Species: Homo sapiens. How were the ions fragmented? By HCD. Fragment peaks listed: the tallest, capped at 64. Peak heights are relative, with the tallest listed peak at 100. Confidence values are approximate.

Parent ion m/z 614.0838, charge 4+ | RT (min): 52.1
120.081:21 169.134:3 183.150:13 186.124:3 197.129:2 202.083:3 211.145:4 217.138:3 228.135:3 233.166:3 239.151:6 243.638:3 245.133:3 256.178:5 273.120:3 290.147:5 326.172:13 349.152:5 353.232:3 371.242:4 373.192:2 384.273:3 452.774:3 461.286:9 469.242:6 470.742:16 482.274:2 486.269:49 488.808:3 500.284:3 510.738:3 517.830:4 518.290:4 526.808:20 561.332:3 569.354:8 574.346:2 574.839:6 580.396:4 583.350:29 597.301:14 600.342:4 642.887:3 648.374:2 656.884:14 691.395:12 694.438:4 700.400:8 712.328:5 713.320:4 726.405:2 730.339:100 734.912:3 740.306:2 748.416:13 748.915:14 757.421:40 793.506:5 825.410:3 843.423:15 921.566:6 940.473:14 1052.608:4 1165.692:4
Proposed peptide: VRKPVNVQMLFSNPLDEPVRD
Confidence: almost certain, 99%
Modifications: none
Chemical formula: C108H177N31O32S
Monoisotopic mass: 2452.2897 Da
Share of listed intensity explained: 91%
Bond coverage: 15 of 20
Species: Homo sapiens
Neutral mass: 2452.306 Da
Order not shown by the fragments: V1-R2, P4-V5, D16-E17, P18-V19, R20-D21
Peak identities: 730.339 is y6, 486.269 is y4, 757.421 is b13²⁺, 583.350 is b10²⁺, 120.081 is imm(F), 526.808 is b9²⁺, 470.742 is y8²⁺, 843.423 is y7, 940.473 is y8, 656.884 is b11²⁺, 748.915 is b13-NH3²⁺, 597.301 is y5-H2O, 183.150 is int. PL-CO, 326.172 is int. PLD, 748.416 is b13-H2O²⁺, 691.395 is b12-H2O²⁺, 461.286 is b8²⁺, 700.400 is b12²⁺, 469.242 is y4-NH3, 574.839 is b10-NH3²⁺, 921.566 is b8, 239.151 is b2-NH3, 256.178 is b2, 712.328 is y6-H2O, 290.147 is y2, 793.506 is b7, 349.152 is int. FSN, 211.145 is int. PL, 518.290 is b9-NH3²⁺, 1165.692 is b10, 1052.608 is b9, 580.396 is b5, 694.438 is b6, 169.134 is int. PV-CO, 243.638 is y4²⁺, 202.083 is int. SN, 273.120 is y2-NH3, 245.133 is int. ML, 384.273 is b3, 825.410 is y7-H2O, 452.774 is b8-NH3²⁺, 353.232 is int. PVR, 228.135 is int. VQ, 217.138 is int. ML-CO, 648.374 is b11-NH3²⁺, 574.346 is b10-H2O²⁺, 197.129 is int. PV, 373.192 is int. QML, 482.274 is int. EPVR